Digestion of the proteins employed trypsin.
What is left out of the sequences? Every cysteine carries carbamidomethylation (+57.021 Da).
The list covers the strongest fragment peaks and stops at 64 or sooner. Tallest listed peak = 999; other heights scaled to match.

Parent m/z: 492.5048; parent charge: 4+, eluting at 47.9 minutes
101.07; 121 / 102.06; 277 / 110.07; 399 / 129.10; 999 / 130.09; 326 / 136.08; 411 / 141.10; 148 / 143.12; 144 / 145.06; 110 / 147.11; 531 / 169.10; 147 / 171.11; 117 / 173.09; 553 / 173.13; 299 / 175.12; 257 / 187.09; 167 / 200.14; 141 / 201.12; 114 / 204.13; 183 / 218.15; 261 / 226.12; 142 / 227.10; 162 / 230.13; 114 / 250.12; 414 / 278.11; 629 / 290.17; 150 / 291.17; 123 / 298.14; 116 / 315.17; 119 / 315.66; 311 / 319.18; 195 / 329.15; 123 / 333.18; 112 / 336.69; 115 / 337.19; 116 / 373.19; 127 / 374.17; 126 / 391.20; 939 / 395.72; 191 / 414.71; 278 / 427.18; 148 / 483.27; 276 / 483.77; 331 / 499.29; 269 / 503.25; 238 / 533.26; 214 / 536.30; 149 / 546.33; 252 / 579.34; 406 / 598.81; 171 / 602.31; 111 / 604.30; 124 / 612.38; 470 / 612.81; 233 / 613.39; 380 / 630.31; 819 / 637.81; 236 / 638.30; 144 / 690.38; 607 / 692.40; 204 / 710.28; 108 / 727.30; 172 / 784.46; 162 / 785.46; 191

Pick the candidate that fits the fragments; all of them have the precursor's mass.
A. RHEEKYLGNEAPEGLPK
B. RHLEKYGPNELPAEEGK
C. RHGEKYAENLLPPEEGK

Option B.

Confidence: 0.99
Assigned peaks:
147.11 y1
204.13 y2
333.18 y3
533.26 y5
630.31 y6
315.66 y6^2
536.30 b4
612.81 b10^2
129.10 y1-H2O
130.09 y1-NH3
315.17 y3-H2O
298.14 int PAE
427.18 int PAEE
102.06 imm E
110.07 imm H
136.08 imm Y